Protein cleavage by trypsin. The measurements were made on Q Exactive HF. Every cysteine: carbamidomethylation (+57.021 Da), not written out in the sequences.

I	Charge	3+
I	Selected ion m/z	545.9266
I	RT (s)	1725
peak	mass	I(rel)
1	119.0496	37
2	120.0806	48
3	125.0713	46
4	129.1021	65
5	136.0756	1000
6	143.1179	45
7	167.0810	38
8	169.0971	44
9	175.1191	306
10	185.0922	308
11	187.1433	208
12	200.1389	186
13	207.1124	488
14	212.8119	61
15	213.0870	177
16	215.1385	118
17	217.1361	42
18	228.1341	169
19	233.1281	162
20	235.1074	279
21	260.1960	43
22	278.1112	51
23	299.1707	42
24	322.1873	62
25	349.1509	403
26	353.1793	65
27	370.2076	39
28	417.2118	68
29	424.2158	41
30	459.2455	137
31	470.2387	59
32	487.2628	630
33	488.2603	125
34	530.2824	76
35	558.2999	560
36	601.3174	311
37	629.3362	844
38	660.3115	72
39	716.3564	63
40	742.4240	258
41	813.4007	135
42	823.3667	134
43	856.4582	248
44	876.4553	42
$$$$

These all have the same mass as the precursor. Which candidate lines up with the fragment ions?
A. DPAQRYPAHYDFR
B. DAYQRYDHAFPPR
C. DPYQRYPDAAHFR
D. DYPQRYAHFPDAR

DPYQRYPDAAHFR, labeled C.

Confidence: 0.99
What each peak is:
120.0806 Imm-F
136.0756 Imm-Y
175.1191 y(1)
185.0922 a(2)
213.0870 b(2)
322.1873 y(2)
459.2455 y(3)
530.2824 y(4)
601.3174 y(5)
660.3115 b(5)
716.3564 y(6)
813.4007 y(7)
823.3667 b(6)
Probably mixed in: AYNLAAPASGR, 2+, precursor 545.79. Ions: b(2) 235.1074, b(3) 349.1509, y(5) 487.2628, y(6) 558.2999, y(7) 629.3362, y(8) 742.4240, y(9) 856.4582